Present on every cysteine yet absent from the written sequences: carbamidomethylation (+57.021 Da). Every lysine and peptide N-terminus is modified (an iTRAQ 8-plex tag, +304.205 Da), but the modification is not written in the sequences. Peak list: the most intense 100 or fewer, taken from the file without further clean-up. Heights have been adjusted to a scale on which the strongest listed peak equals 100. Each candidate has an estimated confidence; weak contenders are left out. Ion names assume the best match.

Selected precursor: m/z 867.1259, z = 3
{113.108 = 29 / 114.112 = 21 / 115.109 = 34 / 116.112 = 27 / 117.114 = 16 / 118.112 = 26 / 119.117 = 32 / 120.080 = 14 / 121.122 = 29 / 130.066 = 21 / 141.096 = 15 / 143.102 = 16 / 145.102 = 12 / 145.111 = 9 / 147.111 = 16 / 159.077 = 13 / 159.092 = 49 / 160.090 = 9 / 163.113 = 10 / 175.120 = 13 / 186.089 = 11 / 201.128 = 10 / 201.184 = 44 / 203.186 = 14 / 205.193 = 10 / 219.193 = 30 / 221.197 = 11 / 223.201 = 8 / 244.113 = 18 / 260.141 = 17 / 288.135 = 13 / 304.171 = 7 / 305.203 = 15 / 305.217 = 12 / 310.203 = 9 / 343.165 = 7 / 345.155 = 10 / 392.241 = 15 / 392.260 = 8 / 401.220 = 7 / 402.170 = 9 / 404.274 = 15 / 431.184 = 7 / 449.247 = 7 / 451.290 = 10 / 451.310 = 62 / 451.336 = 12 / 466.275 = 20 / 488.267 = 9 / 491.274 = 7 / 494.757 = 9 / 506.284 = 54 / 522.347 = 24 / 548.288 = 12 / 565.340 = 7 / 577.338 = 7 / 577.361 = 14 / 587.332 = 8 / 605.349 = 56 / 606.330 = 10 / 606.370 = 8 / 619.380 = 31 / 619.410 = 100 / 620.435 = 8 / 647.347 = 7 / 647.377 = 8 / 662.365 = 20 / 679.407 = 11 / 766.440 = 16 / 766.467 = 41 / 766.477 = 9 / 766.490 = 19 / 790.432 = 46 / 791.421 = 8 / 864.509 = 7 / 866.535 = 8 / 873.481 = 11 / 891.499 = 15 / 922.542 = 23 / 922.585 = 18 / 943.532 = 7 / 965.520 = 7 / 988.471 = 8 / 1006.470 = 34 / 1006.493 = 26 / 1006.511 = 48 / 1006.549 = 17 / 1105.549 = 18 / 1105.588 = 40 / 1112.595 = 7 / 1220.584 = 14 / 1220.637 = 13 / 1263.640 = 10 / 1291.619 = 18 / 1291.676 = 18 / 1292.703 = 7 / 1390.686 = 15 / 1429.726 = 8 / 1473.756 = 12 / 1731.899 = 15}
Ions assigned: y1 +K = 451.310, y2 +A = 522.347, y3 +P = 619.410, y3++ = 310.203, y4 +F = 766.477, y6 +GV = 922.542, b1 +S = 392.241, b2 +N = 506.284, b3 +V = 605.349, b4 +G = 662.365, b5 +Q = 790.432, b6 +T = 891.499, b7 +D = 1006.511, b8 +V = 1105.588, b9 +N(deam) = 1220.584, b10 +A = 1291.619, b11 +V = 1390.686, b2-H2O = 488.267, b3-H2O = 587.332, b6-H2O = 873.481, b12-H2O = 1473.756, a3 = 577.361, a10 = 1263.640, TWG internal = 345.155, immonium W = 159.092, reporter = 113.108, reporter = 114.112, reporter = 115.109, reporter = 116.112, reporter = 117.114, reporter = 118.112, reporter = 119.117, reporter = 121.122
Interpretation: SNVGQTDVN(deam)AVTWGVFPAK
Estimated probability: 98%
Modified residues: deamidation on N9; Calculated monoisotopic mass: 2598.3903 Da; Precursor error: -13.2 ppm; Bond coverage: 16 of 18; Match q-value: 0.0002; Protein match: Methylenetetrahydrofolate reductase (Ahy_A01g003736, A0A445ETR1); Protein's organism: Arachis hypogaea; Order taken from the database: T12-W13, G14-V15

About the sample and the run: The sample derives from Arachis hypogaea. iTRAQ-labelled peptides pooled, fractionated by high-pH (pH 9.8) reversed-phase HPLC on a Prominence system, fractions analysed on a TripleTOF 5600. Sample details: run type: fraction series; material: shell; extract: high-pH reversed-phase peptide fraction; itraq channels: mixed treatment conditions. Digestion: trypsin. Instrument | TripleTOF 5600.